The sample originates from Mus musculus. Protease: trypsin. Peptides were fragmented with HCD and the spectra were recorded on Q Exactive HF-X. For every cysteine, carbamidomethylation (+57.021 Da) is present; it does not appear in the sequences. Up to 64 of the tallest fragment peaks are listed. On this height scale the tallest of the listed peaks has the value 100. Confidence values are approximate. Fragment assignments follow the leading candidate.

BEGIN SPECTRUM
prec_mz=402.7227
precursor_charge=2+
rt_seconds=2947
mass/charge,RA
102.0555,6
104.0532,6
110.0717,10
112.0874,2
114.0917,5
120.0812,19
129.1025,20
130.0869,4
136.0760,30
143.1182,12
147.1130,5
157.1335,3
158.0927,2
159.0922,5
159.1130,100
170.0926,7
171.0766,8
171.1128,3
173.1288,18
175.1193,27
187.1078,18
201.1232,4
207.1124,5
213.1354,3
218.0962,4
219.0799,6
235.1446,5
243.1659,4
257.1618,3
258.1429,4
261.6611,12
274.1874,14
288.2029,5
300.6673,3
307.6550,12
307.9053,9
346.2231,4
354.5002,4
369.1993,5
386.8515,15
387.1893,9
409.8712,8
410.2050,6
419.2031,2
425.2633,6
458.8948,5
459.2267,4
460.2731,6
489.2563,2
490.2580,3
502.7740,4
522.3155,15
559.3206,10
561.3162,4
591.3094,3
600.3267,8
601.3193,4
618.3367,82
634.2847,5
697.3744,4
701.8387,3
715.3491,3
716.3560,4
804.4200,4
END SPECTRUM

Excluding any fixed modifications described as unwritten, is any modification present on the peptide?
No modifications to list.

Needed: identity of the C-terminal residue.
Arginine, written R.

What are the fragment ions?
175.1193,y1 +R
274.1874,y2 +V
561.3162,y4 +TW
618.3367,y5 +G
187.1078,b2 +SV
158.0927,y1-NH3
257.1618,y2-NH3
600.3267,y5-H2O
300.6673,y5-H2O²⁺
159.1130,a2
258.1429,int(VGT)
112.0874,immonium R-NH3
159.0922,immonium W

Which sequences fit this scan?
1. SVGTWVR 0.99

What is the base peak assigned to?
m/z 159.1130: a2, the first 2 residues (SV), charge 1+, minus CO.

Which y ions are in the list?
y1, y2, y4 and y5.

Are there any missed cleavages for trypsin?
No missed cleavages.